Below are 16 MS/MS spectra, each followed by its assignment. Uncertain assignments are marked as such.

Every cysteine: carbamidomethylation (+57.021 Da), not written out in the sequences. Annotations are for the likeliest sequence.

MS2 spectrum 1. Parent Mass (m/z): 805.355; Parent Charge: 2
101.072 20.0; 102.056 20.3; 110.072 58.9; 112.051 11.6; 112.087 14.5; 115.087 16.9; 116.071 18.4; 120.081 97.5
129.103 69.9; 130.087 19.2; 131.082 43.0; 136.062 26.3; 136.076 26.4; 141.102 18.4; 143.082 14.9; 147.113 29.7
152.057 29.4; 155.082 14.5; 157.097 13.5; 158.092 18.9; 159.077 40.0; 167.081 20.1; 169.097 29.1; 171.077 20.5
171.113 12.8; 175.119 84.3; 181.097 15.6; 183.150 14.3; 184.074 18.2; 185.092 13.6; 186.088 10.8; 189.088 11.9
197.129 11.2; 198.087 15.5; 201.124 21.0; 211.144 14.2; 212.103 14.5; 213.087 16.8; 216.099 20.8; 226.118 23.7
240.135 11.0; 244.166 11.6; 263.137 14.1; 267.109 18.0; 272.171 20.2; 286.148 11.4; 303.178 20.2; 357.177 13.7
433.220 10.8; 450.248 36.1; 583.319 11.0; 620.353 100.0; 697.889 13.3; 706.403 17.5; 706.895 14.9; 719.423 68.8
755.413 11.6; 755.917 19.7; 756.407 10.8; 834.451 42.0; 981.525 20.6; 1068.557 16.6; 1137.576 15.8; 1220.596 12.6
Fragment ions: -
Sequences that fit: not identified

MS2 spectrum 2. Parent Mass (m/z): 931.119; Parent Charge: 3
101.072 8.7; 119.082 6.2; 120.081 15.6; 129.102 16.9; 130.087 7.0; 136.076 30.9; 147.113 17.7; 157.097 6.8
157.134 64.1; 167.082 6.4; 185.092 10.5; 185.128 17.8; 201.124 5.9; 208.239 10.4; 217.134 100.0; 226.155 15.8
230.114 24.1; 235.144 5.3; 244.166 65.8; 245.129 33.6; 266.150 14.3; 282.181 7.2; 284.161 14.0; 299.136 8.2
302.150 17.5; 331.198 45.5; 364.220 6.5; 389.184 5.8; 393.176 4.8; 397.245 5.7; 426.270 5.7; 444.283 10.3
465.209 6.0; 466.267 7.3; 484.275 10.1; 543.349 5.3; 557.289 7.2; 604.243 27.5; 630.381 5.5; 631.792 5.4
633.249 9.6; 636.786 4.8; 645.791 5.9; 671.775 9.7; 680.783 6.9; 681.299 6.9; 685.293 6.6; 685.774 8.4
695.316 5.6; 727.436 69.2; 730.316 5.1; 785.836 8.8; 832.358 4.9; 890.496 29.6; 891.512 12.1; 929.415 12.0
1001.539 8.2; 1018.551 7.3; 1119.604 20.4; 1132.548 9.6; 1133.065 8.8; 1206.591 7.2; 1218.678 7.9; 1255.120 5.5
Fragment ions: -
Sequences that fit: unidentified

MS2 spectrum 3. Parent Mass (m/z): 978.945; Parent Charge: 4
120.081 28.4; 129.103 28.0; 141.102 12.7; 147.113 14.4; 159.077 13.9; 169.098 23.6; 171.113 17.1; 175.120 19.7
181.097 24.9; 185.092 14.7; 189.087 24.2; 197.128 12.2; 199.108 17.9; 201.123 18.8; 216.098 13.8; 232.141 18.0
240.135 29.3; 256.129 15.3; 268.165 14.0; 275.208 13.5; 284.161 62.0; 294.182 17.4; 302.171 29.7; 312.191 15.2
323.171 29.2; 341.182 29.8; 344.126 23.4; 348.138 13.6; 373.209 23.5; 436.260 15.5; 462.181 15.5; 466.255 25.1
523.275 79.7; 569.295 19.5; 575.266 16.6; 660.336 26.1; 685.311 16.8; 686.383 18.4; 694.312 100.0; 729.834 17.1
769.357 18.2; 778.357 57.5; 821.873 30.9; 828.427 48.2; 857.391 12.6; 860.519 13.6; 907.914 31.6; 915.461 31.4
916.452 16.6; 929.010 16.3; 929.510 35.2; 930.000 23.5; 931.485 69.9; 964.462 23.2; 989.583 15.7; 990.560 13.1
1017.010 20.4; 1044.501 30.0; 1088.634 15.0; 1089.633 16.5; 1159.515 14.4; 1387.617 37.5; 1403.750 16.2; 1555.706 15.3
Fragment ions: -
Sequences that fit: not identified

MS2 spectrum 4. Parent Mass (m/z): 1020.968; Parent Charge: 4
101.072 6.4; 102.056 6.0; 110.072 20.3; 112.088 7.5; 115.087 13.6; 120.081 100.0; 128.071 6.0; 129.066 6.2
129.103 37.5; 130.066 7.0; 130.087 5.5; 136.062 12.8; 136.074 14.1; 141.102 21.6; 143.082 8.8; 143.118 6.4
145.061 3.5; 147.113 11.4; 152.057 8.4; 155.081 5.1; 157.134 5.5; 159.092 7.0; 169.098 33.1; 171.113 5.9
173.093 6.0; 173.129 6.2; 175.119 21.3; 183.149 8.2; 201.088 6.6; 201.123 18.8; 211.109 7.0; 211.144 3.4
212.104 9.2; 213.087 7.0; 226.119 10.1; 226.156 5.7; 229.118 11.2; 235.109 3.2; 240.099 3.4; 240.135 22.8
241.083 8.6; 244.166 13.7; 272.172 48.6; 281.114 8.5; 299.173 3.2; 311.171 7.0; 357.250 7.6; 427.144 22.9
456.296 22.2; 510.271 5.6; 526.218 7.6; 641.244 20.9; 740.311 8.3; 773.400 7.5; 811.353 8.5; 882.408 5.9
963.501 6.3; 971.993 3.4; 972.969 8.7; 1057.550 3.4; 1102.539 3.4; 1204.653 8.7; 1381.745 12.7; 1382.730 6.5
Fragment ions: imm Q 101.072 | imm E 102.056 | imm H 110.072 | imm R-NH3 112.088 | imm F 120.081 | imm Y 136.074 | b2 145.061 | y1 175.119 | internal INA 299.173 | y4 456.296 | internal PNINA 510.271 | y7 773.400 | y10 1057.550 | y13 1381.745
Sequences that fit:
- SGDGASGFGPSTGNLHEY(ph)GQHGQQLHPNINAVMADAPLR, probability 0.25
- SGDGAS(ph)GFGPSTGNLHEYGQHGQQLHPNINAVMADAPLR, probability 0.15
- SGDGASGFGPS(ph)TGNLHEYGQHGQQLHPNINAVMADAPLR, probability 0.10
- S(ph)GDGASGFGPSTGNLHEYGQHGQQLHPNINAVMADAPLR, probability 0.05
Positional isomers that this scan does not fully resolve.

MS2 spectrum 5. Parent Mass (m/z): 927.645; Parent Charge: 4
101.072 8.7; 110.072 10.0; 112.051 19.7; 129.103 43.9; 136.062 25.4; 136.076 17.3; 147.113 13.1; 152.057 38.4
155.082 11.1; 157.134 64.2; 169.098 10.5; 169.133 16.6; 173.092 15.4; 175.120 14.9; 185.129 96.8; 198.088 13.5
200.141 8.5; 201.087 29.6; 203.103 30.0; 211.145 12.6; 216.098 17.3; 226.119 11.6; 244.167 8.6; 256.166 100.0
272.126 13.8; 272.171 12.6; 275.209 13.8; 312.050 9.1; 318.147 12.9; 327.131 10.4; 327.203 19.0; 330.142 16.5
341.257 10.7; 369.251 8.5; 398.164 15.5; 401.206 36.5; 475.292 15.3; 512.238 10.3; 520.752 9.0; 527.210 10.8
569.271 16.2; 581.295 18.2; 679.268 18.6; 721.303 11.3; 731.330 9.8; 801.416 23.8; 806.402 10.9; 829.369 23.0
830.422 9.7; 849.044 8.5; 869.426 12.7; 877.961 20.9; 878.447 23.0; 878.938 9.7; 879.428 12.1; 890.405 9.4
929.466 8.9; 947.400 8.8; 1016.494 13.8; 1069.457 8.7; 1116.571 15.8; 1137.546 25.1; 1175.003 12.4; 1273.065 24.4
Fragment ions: -
Sequences that fit: no confident match

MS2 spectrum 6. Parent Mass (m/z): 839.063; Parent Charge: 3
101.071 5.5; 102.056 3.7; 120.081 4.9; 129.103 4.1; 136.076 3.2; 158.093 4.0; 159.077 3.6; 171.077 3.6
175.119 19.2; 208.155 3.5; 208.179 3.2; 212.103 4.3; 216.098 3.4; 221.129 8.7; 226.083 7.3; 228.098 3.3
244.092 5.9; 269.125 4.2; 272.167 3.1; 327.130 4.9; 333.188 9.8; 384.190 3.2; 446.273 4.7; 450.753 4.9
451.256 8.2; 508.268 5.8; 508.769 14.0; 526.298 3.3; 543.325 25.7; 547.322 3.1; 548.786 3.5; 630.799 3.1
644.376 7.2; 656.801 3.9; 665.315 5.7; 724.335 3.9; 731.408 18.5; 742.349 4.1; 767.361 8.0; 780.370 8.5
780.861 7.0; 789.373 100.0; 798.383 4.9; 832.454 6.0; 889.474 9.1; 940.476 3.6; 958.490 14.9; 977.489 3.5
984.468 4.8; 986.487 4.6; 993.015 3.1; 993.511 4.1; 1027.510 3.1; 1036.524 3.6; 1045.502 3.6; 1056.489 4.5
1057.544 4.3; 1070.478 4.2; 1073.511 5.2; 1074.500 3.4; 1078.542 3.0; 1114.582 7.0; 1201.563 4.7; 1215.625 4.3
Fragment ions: imm Q 101.071 | imm F 120.081 | imm Y 136.076 | y1-NH3 158.093 | y1 175.119 | b7 767.361 | y7 1056.489
Sequences that fit:
- DTPPWGLYQRNMFWRYNDR, probability 0.60

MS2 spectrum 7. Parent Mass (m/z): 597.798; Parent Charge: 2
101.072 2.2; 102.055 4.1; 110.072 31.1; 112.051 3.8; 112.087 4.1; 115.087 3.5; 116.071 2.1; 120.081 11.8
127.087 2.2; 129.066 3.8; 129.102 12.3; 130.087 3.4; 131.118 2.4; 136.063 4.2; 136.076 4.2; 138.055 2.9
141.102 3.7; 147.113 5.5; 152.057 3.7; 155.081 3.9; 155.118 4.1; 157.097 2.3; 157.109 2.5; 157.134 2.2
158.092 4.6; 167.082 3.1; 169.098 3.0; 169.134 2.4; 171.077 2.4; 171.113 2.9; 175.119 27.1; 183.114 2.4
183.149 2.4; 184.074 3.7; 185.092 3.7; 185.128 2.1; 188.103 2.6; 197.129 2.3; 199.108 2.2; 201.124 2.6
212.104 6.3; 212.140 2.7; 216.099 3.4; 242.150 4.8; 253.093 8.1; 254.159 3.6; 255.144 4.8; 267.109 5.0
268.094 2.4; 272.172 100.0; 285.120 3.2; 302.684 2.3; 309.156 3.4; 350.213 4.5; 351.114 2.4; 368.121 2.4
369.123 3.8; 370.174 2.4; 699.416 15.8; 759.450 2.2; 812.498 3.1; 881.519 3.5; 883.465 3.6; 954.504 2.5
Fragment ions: -
Sequences that fit: not identified

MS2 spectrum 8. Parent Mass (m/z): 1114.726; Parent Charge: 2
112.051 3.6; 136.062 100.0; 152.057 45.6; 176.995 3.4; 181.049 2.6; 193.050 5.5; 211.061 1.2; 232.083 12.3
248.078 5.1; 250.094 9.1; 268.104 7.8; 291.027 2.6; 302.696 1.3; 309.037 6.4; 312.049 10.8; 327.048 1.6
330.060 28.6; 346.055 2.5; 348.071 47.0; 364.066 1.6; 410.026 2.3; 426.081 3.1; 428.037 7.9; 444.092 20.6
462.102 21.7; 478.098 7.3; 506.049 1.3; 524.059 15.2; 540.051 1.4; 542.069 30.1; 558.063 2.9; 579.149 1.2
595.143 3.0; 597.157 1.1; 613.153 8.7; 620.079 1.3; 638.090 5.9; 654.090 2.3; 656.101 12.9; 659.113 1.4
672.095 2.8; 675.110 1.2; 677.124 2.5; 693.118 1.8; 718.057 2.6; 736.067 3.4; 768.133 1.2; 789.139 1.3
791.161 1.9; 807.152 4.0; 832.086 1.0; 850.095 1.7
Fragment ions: -
Sequences that fit: no confident match

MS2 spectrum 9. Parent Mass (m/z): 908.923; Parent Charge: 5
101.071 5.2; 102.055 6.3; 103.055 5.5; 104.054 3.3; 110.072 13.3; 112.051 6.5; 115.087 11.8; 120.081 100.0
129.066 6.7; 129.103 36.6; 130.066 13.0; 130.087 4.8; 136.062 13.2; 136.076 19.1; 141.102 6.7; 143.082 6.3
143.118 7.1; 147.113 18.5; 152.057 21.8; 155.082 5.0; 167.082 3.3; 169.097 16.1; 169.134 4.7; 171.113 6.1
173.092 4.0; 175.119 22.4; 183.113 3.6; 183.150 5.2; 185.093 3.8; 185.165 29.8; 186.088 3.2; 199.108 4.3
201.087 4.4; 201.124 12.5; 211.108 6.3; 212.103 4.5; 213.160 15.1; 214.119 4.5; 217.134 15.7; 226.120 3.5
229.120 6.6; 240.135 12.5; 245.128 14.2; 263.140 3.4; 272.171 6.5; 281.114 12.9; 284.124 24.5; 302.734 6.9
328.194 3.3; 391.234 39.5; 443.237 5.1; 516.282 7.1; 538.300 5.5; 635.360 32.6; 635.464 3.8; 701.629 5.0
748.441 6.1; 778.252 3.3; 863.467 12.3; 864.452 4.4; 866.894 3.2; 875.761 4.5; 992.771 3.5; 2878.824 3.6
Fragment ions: -
Sequences that fit: no peptide assigned

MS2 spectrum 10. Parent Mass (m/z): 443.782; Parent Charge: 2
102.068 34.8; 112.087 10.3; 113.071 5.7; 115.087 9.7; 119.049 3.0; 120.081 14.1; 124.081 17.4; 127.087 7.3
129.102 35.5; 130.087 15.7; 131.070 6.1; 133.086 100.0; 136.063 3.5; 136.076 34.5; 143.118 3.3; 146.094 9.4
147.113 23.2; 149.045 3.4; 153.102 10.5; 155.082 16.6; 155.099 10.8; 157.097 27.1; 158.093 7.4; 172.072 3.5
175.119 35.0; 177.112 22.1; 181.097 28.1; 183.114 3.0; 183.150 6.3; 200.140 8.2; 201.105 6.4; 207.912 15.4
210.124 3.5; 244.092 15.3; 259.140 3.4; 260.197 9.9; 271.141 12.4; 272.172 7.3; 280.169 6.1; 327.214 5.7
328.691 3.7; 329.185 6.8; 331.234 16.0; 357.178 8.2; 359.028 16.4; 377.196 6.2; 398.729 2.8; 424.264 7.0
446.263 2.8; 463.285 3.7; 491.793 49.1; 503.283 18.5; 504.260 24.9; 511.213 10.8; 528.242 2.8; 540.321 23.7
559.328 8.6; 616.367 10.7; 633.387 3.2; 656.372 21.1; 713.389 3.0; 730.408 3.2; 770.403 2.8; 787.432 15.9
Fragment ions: -
Sequences that fit: none found

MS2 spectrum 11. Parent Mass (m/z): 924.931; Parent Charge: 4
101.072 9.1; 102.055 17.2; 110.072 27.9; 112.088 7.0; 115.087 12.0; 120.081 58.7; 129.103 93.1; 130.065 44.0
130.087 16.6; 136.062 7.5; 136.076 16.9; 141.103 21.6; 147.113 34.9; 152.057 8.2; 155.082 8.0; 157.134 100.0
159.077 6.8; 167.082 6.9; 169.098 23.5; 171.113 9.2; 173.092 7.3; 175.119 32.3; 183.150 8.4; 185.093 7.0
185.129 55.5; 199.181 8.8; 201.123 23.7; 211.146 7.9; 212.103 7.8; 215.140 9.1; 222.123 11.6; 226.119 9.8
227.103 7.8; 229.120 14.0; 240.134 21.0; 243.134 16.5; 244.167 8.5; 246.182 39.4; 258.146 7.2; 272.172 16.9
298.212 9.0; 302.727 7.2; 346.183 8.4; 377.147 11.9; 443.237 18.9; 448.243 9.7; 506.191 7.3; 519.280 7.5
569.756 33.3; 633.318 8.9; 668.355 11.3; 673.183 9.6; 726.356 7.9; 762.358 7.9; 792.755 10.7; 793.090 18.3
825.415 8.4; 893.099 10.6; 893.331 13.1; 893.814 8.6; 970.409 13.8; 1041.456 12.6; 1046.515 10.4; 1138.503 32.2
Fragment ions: -
Sequences that fit: unidentified

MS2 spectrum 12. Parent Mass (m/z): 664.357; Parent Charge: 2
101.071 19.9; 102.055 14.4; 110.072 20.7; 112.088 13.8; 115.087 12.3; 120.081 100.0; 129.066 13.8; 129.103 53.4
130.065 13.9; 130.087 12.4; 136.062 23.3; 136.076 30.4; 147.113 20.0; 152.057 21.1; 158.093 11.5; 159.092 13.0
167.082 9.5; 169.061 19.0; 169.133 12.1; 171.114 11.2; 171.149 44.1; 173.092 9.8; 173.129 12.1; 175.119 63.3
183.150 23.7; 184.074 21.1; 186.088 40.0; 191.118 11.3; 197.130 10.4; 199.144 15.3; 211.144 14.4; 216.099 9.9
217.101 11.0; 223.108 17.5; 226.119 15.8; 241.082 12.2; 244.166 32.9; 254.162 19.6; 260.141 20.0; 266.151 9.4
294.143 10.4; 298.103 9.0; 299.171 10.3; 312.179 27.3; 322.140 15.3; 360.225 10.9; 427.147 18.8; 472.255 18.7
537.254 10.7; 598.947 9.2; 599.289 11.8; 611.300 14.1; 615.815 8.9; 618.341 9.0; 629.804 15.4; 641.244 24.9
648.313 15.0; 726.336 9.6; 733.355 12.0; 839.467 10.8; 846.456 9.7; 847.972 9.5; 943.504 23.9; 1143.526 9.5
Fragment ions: -
Sequences that fit: no confident match

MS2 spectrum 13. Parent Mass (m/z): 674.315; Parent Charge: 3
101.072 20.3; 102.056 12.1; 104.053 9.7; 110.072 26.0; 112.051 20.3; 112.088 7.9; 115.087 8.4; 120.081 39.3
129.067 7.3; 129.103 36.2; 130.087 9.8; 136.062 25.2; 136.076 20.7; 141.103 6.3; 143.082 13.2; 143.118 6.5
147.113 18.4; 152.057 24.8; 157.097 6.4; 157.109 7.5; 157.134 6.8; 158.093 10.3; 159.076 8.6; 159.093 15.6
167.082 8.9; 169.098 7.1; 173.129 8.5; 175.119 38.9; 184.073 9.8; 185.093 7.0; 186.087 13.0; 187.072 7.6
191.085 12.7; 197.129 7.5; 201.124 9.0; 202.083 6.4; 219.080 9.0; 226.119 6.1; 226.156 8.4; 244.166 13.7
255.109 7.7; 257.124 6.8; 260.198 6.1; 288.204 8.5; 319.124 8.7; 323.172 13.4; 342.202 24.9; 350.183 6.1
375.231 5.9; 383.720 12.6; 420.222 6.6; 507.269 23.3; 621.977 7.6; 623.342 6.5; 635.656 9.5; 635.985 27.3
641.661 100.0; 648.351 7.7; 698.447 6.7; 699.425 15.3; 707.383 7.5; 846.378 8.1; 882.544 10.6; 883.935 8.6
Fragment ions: imm Q 101.072 | imm E 102.056 | imm M 104.053 | imm R-NH3 112.088 | y1-H2O 157.109 | y1-NH3 158.093 | y1 175.119 | y6++ 342.202 | y7-H3PO4++ 383.720 | p-H3PO4+++ 641.661 | y17-H3PO4++ 883.935
Sequences that fit:
- RPSSMGVQGQET(ph)PRPASR, probability 0.50

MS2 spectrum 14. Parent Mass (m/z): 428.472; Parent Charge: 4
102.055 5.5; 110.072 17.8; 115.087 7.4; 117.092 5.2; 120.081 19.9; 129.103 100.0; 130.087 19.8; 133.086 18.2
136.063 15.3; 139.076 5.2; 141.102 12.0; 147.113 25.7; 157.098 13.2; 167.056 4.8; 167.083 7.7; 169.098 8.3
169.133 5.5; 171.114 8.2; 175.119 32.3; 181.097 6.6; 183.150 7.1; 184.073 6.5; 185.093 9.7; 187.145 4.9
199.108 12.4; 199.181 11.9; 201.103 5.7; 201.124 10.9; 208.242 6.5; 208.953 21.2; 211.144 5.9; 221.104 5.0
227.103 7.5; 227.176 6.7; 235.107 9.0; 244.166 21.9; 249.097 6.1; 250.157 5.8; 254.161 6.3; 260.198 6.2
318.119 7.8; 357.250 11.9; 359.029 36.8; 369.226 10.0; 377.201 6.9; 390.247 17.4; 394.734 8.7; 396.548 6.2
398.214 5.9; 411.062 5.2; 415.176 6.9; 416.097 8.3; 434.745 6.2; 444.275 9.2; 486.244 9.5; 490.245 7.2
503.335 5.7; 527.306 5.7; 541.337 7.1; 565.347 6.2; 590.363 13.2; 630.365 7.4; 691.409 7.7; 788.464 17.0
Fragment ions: -
Sequences that fit: unknown

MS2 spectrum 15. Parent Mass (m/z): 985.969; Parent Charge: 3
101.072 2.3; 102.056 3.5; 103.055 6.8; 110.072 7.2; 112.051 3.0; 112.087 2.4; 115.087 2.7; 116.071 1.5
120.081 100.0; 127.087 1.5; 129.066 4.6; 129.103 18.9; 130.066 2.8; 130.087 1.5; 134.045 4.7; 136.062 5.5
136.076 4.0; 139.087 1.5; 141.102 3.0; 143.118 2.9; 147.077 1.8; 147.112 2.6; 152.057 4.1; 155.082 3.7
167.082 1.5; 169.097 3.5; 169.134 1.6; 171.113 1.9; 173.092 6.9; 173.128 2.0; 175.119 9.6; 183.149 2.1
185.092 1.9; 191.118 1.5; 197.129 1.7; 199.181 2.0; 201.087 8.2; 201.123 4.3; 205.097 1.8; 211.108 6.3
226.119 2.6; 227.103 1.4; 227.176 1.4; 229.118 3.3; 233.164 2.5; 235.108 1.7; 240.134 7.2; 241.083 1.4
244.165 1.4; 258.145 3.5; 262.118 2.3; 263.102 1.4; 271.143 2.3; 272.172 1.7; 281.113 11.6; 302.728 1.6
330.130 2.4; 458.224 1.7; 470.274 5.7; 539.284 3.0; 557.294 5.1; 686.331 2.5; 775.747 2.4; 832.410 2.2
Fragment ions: -
Sequences that fit: no confident match

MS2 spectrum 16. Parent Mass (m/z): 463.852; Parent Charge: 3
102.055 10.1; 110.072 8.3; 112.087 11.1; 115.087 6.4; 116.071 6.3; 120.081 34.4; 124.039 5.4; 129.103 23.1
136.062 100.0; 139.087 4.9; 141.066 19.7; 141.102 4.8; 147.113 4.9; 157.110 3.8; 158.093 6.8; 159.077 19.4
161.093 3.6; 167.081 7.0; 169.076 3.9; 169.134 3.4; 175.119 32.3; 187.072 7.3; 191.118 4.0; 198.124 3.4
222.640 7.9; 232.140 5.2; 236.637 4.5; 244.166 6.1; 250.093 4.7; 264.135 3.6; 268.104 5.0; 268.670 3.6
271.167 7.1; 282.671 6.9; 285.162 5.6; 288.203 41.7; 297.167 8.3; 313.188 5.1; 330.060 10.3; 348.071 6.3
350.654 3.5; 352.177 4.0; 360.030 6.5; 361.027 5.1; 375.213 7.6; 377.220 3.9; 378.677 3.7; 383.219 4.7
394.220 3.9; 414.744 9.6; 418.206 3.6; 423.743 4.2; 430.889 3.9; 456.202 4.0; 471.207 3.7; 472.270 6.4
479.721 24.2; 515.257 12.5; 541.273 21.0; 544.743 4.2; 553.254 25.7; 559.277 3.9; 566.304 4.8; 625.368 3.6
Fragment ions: imm E 102.055 | imm R-NH3 112.087 | imm F 120.081 | y1-H2O 157.110 | y1-NH3 158.093 | a2 159.077 | y1 175.119 | b2 187.072 | y5++ 352.177 | y3 418.206 | y8-H3PO4++ 479.721 | y9-H3PO4++ 553.254
Sequences that fit:
- GEFGS(ph)ERENER, probability 0.75

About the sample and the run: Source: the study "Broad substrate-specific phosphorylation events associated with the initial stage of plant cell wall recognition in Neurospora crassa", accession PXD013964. The analysed material came from Neurospora crassa. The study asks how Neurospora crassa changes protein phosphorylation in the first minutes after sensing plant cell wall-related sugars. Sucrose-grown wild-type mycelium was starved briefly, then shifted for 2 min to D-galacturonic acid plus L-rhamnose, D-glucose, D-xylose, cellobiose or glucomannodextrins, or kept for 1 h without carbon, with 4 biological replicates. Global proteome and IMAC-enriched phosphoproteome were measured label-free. The protein sample was treated with trypsin for digestion. Run on Q Exactive.